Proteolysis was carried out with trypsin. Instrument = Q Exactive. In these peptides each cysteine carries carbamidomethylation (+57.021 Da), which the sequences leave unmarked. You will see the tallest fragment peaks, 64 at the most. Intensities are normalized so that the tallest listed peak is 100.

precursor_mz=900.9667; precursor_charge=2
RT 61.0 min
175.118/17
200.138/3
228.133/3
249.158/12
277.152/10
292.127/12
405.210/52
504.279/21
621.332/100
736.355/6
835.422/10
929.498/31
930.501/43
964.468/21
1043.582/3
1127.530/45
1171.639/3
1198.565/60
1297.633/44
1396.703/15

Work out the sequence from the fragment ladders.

The 2+ precursor ion, m/z 900.9667, has neutral mass 1799.919 Da.

y series (read from the C-terminus; start 19.018, water plus a proton):
y1 175.118: +156.100 = R
y? 621.332: +446.214 = unidentified residues
y? 736.355: +115.023 = D
y? 835.422: +99.067 = V
y? 964.468: +129.046 = E
y? 1127.530: +163.062 = Y
y? 1198.565: +71.035 = A
y? 1297.633: +99.068 = V
y? 1396.703: +99.070 = V
Difference between MH+ and the last y ion: 404.22 = unidentified residues

b-ion series, N-terminus onward, starting at 1.007 (a proton):
b2 277.152: +276.145 = possibly L/I + Y
b3 405.210: +128.058 = Q
b4 504.279: +99.069 = V

Sequence with mass gaps: [276.145 Da]QVVAYEVD[446.214 Da]R.

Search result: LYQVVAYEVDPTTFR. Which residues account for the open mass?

276.145: LY, 276.147 by calculation
446.214: PTTF, 446.217 by calculation
Whole peptide: calculated 1799.909 Da, measured 1799.919.

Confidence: near certain, 99%
Annotated peaks: 175.118 (y1), 200.138 (int QV-CO), 228.133 (int QV), 249.158 (a2), 277.152 (b2), 292.127 (int YQ), 405.210 (b3), 504.279 (b4), 621.332 (y5), 736.355 (y6), 835.422 (y7), 964.468 (y8), 1127.530 (y9), 1198.565 (y10), 1297.633 (y11), 1396.703 (y12)